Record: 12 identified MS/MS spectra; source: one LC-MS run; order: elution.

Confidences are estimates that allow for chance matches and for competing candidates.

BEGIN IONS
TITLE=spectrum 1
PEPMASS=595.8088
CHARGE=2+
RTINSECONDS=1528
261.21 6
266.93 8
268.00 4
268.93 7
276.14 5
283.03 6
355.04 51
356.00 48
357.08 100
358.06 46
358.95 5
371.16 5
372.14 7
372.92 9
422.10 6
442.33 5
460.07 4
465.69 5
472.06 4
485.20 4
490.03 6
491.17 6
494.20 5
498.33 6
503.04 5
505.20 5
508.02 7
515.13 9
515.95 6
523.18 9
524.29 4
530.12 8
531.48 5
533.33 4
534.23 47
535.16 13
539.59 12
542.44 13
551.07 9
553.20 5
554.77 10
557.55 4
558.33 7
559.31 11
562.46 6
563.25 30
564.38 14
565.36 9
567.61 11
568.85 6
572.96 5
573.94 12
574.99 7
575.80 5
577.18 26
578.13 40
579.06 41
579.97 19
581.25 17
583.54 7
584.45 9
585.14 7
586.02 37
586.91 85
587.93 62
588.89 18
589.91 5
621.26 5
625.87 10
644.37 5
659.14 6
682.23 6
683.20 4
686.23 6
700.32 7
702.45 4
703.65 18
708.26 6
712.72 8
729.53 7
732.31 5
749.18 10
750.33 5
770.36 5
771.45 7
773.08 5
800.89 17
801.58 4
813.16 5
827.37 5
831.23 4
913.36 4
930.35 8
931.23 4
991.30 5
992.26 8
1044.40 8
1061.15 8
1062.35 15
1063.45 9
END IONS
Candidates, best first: {"KAEIEEMVNK": "90%"}
Modified residues: none
Formula: C50H87N13O18S
Theoretical neutral mass: 1189.6013 Da
Mass error: +1.5 ppm
Annotated peaks:
261.21 → y2
491.17 → y4
749.18 → y6
1062.35 → y9
442.33 → b4
700.32 → b6
930.35 → b8
732.31 → y6-NH3
913.36 → b8-NH3
586.91 → precursor-H2O^2+
750.33 → y6 isotope
931.23 → b8 isotope
1063.45 → y9 isotope

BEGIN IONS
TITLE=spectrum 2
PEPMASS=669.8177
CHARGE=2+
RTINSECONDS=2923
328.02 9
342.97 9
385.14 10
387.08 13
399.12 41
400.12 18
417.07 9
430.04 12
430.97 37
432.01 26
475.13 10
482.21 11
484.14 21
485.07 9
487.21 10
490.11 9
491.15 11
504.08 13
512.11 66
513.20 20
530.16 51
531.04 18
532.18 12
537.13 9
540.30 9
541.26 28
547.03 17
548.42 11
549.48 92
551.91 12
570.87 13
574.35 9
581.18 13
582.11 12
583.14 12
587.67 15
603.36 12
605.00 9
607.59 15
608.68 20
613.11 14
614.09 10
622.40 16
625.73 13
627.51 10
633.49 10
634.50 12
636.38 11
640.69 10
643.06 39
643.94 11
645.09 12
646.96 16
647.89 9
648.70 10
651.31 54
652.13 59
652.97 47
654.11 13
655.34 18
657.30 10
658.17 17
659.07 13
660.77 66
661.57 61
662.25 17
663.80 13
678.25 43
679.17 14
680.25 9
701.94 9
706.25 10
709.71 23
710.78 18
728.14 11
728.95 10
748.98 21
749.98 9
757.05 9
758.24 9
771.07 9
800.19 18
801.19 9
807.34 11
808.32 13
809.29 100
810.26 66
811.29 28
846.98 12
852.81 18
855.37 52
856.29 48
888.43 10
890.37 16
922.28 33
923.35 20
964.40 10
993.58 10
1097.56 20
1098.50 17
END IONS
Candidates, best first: {"ESEAIMMDVVSK": "99%"}
Modified residues: none
Formula: C55H95N13O21S2
Theoretical neutral mass: 1337.6207 Da
Mass error: +0.1 ppm
Annotated peaks:
547.03 → y5
678.25 → y6
809.29 → y7
922.28 → y8
993.58 → y9
417.07 → b4
530.16 → b5
328.02 → b3-H2O
399.12 → b4-H2O
512.11 → b5-H2O
660.77 → precursor-H2O^2+
513.20 → b5-H2O isotope
531.04 → b5 isotope
679.17 → y6 isotope
810.26 → y7 isotope
923.35 → y8 isotope

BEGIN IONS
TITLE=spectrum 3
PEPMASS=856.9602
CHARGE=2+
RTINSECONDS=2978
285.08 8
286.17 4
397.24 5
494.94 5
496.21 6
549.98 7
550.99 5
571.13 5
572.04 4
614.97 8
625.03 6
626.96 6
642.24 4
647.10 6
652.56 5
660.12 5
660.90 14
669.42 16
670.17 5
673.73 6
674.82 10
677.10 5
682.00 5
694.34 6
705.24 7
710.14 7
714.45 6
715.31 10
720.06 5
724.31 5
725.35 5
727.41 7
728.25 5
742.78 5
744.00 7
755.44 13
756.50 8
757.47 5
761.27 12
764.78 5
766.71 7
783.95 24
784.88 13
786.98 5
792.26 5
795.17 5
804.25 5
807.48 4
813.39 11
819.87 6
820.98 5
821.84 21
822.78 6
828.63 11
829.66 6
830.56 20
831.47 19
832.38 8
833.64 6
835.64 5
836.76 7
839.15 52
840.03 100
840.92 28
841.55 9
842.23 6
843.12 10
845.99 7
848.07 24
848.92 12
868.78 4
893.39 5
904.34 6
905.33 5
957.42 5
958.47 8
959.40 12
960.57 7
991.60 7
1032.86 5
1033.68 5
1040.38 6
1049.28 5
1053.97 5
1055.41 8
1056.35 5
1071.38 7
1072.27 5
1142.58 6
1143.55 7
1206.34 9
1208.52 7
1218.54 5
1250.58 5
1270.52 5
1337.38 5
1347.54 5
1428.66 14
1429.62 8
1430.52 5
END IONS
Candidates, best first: {"FHGTGAAIEYAVVHLK": "90%"}
Modified residues: none
Formula: C80H121N21O21
Theoretical neutral mass: 1711.9046 Da
Mass error: +0.7 ppm
Annotated peaks:
397.24 → y3
496.21 → y4
958.47 → y8
1142.58 → y10
1428.66 → y14
715.31 → y14^2+
285.08 → b2
571.13 → b6
642.24 → b7
755.44 → b8
848.07 → precursor-H2O^2+
756.50 → b8 isotope
1429.62 → y14 isotope

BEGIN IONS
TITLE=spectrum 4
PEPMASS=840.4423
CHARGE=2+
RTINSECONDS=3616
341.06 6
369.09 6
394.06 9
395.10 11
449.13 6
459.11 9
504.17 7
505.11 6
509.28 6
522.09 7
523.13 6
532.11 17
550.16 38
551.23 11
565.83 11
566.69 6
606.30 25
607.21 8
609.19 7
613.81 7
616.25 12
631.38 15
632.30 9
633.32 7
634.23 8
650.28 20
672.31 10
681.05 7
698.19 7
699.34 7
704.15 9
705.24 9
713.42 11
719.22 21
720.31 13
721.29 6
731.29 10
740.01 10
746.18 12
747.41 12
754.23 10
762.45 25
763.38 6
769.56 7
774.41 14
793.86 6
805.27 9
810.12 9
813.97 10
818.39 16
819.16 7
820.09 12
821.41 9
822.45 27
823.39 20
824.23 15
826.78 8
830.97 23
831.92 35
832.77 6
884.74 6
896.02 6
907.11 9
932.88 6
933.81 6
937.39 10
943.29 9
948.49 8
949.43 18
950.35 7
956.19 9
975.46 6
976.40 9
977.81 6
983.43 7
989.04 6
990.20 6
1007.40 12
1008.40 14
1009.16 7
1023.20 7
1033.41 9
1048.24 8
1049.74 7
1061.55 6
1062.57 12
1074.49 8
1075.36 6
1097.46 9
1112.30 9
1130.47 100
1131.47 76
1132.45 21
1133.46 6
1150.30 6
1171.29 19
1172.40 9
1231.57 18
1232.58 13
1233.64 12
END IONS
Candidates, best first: {"GVYETPGGTVLFNAVR": "99%"}
Modified residues: none
Formula: C76H118N20O23
Theoretical neutral mass: 1678.8679 Da
Mass error: +1.3 ppm
Annotated peaks:
459.11 → y4
606.30 → y5
719.22 → y6
818.39 → y7
976.40 → y9
1033.41 → y10
1130.47 → y11
565.83 → y11^2+
1231.57 → y12
616.25 → y12^2+
762.45 → y14^2+
449.13 → b4
550.16 → b5
704.15 → b7
1074.49 → b11
532.11 → b5-H2O
943.29 → b10-H2O
522.09 → a5
551.23 → b5 isotope
607.21 → y5 isotope
1075.36 → b11 isotope
1131.47 → y11 isotope
1232.58 → y12 isotope

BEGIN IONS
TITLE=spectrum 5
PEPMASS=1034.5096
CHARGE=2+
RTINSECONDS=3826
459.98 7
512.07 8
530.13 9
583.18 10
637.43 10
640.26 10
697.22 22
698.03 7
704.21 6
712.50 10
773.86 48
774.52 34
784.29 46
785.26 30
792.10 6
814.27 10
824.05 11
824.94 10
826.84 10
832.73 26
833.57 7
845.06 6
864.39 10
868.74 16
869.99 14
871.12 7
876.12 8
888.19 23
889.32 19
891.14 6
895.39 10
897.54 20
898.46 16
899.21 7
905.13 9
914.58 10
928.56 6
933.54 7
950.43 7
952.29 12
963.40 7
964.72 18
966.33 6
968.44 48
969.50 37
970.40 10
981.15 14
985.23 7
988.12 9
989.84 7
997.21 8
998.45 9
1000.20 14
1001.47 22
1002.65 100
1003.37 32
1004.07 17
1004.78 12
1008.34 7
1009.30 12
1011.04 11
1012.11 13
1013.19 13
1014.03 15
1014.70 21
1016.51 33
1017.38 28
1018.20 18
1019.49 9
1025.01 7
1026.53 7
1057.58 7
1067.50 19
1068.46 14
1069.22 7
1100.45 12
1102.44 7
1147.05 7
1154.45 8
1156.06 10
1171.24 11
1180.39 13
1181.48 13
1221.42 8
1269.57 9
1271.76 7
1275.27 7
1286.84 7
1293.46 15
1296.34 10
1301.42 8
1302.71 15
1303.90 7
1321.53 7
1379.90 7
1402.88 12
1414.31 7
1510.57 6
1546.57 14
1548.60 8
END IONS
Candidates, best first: {"(pyro)-QM(ox)GLTDQDIVALSGGHTLGR": "99%"}
Modified residues: cyclisation to pyroglutamate on the N-terminus and oxidation on M2
Formula: C86H142N26O31S
Theoretical neutral mass: 2067.0055 Da
Mass error: -0.4 ppm
Annotated peaks:
583.18 → y5
640.26 → y6
697.22 → y7
784.29 → y8
897.54 → y9
968.44 → y10
1067.50 → y11
1180.39 → y12
712.50 → y14^2+
530.13 → b5
888.19 → b8
1001.47 → b9
1100.45 → b10
950.43 → y10-H2O
512.07 → b5-H2O
1154.45 → b11-NH3
698.03 → y7 isotope
785.26 → y8 isotope
969.50 → y10 isotope
1068.46 → y11 isotope

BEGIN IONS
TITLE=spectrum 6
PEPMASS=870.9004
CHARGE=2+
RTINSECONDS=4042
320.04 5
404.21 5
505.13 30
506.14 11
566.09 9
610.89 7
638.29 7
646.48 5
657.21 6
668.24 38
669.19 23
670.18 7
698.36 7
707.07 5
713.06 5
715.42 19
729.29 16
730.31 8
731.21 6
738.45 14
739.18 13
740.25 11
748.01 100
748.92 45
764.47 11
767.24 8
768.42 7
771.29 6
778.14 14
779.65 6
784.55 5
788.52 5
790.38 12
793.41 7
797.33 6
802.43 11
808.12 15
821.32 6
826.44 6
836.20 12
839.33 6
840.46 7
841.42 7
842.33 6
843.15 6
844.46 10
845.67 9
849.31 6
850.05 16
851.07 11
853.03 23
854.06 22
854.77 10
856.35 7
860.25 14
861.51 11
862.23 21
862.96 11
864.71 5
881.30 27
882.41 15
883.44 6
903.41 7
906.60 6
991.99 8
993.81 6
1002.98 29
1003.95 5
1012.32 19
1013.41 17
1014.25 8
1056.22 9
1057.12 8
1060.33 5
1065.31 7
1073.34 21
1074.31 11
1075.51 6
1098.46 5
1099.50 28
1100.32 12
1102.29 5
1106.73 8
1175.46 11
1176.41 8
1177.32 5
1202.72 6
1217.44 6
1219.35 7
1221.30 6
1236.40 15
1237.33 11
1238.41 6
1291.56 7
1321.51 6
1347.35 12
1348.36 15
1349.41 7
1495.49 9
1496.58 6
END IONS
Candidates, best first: {"FVFGDYMNVYTEQK": "99%"}
Modified residues: none
Formula: C81H113N17O24S
Theoretical neutral mass: 1739.7865 Da
Mass error: -0.2 ppm
Annotated peaks:
404.21 → y3
505.13 → y4
668.24 → y5
767.24 → y6
881.30 → y7
1012.32 → y8
1175.46 → y9
1347.35 → y11
748.01 → y12^2+
797.33 → y13^2+
566.09 → b5
729.29 → b6
860.25 → b7
1073.34 → b9
1236.40 → b10
1219.35 → b10-NH3
506.14 → y4 isotope
730.31 → b6 isotope
882.41 → y7 isotope
1074.31 → b9 isotope
1176.41 → y9 isotope
1237.33 → b10 isotope

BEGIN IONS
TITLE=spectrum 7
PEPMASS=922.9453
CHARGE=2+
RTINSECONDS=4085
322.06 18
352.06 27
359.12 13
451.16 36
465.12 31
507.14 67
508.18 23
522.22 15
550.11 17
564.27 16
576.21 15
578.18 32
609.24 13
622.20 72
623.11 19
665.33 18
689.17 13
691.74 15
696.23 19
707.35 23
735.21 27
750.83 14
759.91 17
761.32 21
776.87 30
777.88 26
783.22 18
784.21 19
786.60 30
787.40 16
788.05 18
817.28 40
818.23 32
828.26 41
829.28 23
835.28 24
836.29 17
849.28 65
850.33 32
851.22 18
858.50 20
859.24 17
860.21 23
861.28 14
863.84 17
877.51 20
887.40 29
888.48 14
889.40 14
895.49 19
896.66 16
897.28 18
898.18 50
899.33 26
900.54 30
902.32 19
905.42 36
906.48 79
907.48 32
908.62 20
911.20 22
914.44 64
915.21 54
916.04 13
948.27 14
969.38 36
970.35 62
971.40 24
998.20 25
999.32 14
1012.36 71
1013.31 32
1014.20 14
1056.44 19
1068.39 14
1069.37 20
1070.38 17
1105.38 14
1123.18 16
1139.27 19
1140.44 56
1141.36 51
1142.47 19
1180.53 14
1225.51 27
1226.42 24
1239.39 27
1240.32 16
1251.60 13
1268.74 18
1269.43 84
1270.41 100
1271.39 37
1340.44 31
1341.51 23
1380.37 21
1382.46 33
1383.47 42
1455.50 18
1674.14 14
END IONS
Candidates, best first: {"QYVWEAVADSSSYAIR": "90%"}
Modified residues: none
Formula: C83H121N21O27
Theoretical neutral mass: 1843.8741 Da
Mass error: +1.1 ppm
Annotated peaks:
359.12 → y3
522.22 → y4
609.24 → y5
696.23 → y6
783.22 → y7
898.18 → y8
969.38 → y9
1068.39 → y10
1268.74 → y12
1251.60 → y12-NH3
689.17 → b5-NH3
858.50 → b7-H2O
859.24 → y15^2+ or b7-NH3
899.33 → y8 isotope

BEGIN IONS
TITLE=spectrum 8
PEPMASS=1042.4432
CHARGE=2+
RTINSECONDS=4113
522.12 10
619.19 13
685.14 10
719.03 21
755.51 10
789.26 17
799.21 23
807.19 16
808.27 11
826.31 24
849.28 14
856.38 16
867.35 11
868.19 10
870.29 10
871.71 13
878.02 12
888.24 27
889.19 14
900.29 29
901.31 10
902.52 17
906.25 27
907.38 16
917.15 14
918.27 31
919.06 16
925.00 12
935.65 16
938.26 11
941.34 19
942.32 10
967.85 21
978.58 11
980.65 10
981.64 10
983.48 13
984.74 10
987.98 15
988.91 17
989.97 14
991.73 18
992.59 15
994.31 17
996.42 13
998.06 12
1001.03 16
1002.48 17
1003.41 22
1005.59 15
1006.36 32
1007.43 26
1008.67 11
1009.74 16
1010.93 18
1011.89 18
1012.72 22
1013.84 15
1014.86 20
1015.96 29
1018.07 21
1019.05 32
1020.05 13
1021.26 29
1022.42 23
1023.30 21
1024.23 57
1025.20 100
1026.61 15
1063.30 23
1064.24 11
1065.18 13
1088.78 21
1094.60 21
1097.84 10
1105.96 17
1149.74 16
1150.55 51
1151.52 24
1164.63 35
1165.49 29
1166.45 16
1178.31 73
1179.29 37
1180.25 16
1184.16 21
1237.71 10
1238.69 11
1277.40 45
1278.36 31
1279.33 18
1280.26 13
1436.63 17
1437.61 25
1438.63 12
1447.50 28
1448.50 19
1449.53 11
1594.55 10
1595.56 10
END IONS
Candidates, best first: {"DSEGTFGLVDYTNYEDMK": "99%"}
Modified residues: none
Formula: C90H130N20O35S
Theoretical neutral mass: 2082.8728 Da
Mass error: -0.5 ppm
Annotated peaks:
522.12 → y4
685.14 → y5
799.21 → y6
900.29 → y7
1063.30 → y8
1178.31 → y9
1277.40 → y10
1447.50 → y12
1594.55 → y13
941.34 → y16^2+
807.19 → b8
906.25 → b9
1021.26 → b10
619.19 → b6-H2O
789.26 → b8-H2O
888.24 → b9-H2O
889.19 → b9-H2O isotope
901.31 → y7 isotope
907.38 → b9 isotope
1022.42 → b10 isotope
1064.24 → y8 isotope
1179.29 → y9 isotope
1278.36 → y10 isotope
1448.50 → y12 isotope
1595.56 → y13 isotope

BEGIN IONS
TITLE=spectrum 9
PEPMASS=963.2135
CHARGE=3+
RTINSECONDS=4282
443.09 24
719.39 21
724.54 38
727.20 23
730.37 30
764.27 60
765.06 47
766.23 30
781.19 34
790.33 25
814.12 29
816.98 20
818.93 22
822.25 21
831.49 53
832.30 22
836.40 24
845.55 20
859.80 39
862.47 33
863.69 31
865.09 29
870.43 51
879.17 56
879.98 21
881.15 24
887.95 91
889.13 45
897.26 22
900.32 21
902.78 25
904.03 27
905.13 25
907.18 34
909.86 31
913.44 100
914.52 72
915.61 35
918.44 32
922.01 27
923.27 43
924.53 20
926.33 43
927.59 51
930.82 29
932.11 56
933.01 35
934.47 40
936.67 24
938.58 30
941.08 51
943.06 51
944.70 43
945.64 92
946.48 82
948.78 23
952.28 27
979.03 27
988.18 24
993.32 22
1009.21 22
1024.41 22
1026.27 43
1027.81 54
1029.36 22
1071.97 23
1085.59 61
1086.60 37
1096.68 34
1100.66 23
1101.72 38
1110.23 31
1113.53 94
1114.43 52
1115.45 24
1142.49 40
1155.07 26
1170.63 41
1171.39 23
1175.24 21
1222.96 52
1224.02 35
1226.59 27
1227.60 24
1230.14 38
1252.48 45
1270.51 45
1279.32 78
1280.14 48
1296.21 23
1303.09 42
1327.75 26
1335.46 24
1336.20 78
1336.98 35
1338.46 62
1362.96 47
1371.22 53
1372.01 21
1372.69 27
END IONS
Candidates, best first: {"TLIESQLHVPVSQQTLSLNQNLLLAK": "99%"}
Modified residues: none
Formula: C128H219N35O40
Theoretical neutral mass: 2886.6179 Da
Mass error: +0.3 ppm
Annotated peaks:
913.44 → y8
1113.53 → y10
1226.59 → y11
1327.75 → y12
836.40 → y15^2+
934.47 → y17^2+
781.19 → b14^2+
831.49 → b15^2+
887.95 → b16^2+
988.18 → b18^2+
1222.96 → b22^2+
1279.32 → b23^2+
1336.20 → b24^2+
1371.22 → b25^2+
914.52 → y8 isotope
1114.43 → y10 isotope
1227.60 → y11 isotope

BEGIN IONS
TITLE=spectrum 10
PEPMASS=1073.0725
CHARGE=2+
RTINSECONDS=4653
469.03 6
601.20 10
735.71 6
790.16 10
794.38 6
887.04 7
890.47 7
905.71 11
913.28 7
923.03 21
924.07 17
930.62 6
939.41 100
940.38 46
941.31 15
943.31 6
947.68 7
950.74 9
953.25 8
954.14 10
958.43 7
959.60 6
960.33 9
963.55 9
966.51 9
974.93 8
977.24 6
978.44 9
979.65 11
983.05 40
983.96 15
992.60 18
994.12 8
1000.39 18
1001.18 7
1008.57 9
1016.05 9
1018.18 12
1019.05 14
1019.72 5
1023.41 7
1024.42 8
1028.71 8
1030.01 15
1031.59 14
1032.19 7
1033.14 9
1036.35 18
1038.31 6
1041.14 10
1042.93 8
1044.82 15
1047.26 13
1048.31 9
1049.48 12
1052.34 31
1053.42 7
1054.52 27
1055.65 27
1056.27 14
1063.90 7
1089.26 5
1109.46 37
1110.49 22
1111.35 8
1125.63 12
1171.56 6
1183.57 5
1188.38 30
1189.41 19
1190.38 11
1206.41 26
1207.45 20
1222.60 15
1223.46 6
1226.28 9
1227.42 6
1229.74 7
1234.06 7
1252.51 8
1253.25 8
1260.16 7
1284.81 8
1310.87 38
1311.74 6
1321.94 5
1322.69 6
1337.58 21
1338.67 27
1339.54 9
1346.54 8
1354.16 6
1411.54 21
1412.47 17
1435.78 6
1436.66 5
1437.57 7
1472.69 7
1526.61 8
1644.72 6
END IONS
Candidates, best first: {"GTFGAQM(ox)VDLGLPQIVQNLK": "90%"}
Modified residues: oxidation on M7
Formula: C95H157N25O29S
Theoretical neutral mass: 2144.1300 Da
Mass error: +0.2 ppm
Annotated peaks:
601.20 → y5
939.41 → y8
1052.34 → y9
1109.46 → y10
1222.60 → y11
1337.58 → y12
994.12 → y18^2+
1036.35 → b10
1206.41 → b12
790.16 → b8-H2O
1188.38 → b12-H2O
1526.61 → b15-H2O
1063.90 → precursor-H2O^2+
940.38 → y8 isotope
1053.42 → y9 isotope
1110.49 → y10 isotope
1207.45 → b12 isotope
1223.46 → y11 isotope

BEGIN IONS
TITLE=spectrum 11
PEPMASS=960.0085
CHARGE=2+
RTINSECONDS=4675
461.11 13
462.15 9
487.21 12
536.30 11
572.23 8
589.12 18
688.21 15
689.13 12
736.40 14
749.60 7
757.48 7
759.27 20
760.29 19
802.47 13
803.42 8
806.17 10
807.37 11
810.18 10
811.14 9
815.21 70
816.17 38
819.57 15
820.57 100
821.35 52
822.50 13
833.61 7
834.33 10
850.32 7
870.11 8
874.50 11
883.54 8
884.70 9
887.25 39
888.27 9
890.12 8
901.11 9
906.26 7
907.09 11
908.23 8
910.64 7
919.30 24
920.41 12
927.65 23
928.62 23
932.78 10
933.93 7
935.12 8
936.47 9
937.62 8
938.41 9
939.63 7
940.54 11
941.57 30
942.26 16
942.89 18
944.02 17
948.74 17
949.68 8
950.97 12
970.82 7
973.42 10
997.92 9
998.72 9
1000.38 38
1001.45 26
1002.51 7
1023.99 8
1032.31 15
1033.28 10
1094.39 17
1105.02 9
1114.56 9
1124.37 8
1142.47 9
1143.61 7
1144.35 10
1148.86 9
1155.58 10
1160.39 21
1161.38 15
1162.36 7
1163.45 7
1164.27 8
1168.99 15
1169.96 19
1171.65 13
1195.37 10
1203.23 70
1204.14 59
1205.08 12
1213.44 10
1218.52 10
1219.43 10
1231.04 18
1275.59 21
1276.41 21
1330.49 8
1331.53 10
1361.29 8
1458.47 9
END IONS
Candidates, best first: {"IYDLDEGILQAVQGSGIK": "90%"}
Modified residues: none
Formula: C85H139N21O29
Theoretical neutral mass: 1918.0048 Da
Mass error: -1.2 ppm
Annotated peaks:
461.11 → y5
589.12 → y6
688.21 → y7
759.27 → y8
887.25 → y9
1000.38 → y10
806.17 → b7
919.30 → b8
1032.31 → b9
1160.39 → b10
1330.49 → b12
1142.47 → b10-H2O
1213.44 → b11-H2O
950.97 → precursor-H2O^2+
888.27 → y9 isotope
920.41 → b8 isotope
1001.45 → y10 isotope
1033.28 → b9 isotope
1143.61 → b10-H2O isotope
1161.38 → b10 isotope

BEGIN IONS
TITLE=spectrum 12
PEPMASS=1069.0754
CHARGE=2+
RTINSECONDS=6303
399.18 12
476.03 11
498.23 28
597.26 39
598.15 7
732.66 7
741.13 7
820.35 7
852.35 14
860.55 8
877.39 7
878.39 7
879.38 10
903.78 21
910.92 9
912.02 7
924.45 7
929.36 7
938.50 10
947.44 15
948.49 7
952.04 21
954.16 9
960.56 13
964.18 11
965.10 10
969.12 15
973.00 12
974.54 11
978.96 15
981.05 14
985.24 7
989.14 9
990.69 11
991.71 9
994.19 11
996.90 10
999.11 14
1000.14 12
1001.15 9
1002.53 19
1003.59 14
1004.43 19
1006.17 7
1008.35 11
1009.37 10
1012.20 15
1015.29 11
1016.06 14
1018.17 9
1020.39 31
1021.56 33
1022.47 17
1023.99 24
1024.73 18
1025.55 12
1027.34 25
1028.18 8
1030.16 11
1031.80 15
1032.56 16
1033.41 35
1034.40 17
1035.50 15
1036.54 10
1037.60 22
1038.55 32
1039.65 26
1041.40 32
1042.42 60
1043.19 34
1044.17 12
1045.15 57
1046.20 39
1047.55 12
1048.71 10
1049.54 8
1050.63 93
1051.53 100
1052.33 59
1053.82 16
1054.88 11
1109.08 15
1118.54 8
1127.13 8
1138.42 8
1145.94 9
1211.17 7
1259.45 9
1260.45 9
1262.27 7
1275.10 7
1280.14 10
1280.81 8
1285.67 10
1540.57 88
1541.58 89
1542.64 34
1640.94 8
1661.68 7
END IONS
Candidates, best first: {"VVDALVPLAEMFNYVSTLR": "90%"}
Modified residues: none
Formula: C98H157N23O28S
Theoretical neutral mass: 2136.1289 Da
Mass error: +3.4 ppm
Annotated peaks:
476.03 → y4
852.35 → y7
1259.45 → y10
1540.57 → y13
820.35 → y14^2+
498.23 → b5
597.26 → b6
1138.42 → b11
1285.67 → b12
1661.68 → b15
860.55 → b9-H2O
598.15 → b6 isotope
1541.58 → y13 isotope

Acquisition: Proteolysis was carried out with trypsin. The fragmentation method was CID. MS2 resolution: low (0.5 m/z tolerance).